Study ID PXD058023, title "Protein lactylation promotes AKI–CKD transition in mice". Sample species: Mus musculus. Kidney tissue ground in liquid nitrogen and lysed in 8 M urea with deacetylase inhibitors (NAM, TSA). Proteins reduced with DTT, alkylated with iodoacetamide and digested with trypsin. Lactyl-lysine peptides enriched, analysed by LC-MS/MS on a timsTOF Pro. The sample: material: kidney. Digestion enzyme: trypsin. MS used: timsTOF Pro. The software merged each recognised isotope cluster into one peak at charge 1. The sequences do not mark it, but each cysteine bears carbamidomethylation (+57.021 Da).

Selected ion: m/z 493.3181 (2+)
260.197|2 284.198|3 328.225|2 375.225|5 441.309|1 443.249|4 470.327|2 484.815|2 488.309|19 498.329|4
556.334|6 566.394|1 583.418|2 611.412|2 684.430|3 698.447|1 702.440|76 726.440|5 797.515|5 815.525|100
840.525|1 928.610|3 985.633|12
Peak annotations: 375.225 [y3], 488.309 [y4], 702.440 [y5], 815.525 [y6], 284.198 [b3], 498.329 [b4], 611.412 [b5], 684.430 [y5-H2O], 797.515 [y6-H2O], 583.418 [a5], 985.633 [prec], 328.225 [int. IK[hydroxyisobutyryl]], 441.309 [int. IK[hydroxyisobutyryl]I], 556.334 [int. K[hydroxyisobutyryl]IID]
Putative peptide: VAIK[hydroxyisobutyryl]IIDK
Conf.: possible, 45%
Alternative assignments: VAIK[hydroxyisobutyryl]ILDK [possible, 45%]
The sequence fits with Ile and with Leu.
Precursor neutral mass: 984.622 Da